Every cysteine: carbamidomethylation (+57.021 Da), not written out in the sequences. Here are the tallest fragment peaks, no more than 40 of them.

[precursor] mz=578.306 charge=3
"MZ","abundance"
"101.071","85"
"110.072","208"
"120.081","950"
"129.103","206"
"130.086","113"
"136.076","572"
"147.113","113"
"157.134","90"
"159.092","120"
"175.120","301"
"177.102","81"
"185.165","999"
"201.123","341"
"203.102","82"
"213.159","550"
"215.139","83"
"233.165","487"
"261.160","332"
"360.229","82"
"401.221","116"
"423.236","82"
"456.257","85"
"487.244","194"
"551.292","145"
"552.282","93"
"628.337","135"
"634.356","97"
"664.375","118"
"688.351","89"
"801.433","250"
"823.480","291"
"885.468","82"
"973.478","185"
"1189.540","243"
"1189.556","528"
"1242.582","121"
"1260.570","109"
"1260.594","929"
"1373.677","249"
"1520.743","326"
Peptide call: LVFLASEGDHLQFTR (0.99)
Elemental formula: C79H121N21O23
Calculated monoisotopic mass: 1731.8944 Da
Share of listed intensity explained: 71%
Protein match: Palmitoyl-protein thioesterase 1 (ppt1, F1R8J6)
Residues: 277-291
Species: Danio rerio
Precursor neutral mass: 1731.896 Da
Order not shown by the fragments: L1-V2, S6-E7, G8-D9, F13-T14
Annotated peaks: 185.165 a(2) | 120.081 imm(F) | 1260.594 y(11) | 213.159 b(2) | 1189.556 y(10) | 233.165 internal FL-CO | 261.160 internal FL | 1520.743 y(13) | 175.120 y(1) | 801.433 y(6) | 1373.677 y(12) | 110.072 imm(H) | 487.244 y(8)^2 | 973.478 y(8) | 551.292 y(4) | 1242.582 y(11)-H2O | 664.375 y(5) | 401.221 y(6)^2 | 101.071 imm(Q) | 423.236 y(3) | 360.229 b(3)

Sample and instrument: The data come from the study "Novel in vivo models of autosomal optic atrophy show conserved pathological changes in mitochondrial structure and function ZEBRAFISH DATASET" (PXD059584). This sample is of Danio rerio origin. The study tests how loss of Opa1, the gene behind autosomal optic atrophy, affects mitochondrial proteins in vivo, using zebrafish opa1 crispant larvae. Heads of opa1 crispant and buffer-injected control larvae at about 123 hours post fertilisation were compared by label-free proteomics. Experimental condition: material: larval heads. Proteolysis was carried out with trypsin. Instrument for these spectra: Q Exactive. Fragment peaks have been charge-reduced to 1+ wherever their charge could be determined.